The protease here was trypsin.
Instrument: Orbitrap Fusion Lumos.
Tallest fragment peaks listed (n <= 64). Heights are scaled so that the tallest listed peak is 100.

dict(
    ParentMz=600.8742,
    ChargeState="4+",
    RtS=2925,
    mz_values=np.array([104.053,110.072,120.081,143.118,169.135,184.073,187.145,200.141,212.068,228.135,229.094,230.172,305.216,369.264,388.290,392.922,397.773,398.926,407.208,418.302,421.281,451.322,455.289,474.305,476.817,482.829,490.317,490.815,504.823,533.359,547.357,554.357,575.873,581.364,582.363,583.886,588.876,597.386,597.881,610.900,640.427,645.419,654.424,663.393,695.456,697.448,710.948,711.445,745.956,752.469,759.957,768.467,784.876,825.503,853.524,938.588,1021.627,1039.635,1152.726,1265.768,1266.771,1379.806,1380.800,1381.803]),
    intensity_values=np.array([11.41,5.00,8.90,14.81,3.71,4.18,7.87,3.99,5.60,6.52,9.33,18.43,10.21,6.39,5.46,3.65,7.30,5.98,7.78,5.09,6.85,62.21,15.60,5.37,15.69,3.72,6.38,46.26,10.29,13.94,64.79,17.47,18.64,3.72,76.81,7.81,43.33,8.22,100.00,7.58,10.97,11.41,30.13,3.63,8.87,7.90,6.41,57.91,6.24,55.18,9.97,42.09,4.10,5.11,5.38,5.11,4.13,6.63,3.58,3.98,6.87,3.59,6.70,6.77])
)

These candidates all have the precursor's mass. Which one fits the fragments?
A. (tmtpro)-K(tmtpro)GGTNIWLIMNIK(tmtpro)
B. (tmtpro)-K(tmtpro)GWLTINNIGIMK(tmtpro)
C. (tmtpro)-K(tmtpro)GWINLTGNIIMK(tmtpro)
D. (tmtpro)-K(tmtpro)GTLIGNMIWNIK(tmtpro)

Candidate B. For the b and y ions, the match counts are 3 for A, 12 for B, 9 for C and 3 for D.

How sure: 99%
Interpreted peaks: 104.053 immonium M | 200.141 int(IN-CO) | 228.135 int(IN) | 229.094 int(NN) | 305.216 intact tag | 369.264 b1^2+ | 397.773 b2^2+ | 451.322 y1 | 490.815 b3^2+ | 547.357 b4^2+ | 582.363 y2 | 588.876 b5-H2O^2+ | 597.881 b5^2+ | 645.419 b6-H2O^2+ | 654.424 b6^2+ | 711.445 b7^2+ | 752.469 y4 | 759.957 b8-NH3^2+ | 768.467 b8^2+ | 853.524 b10^2+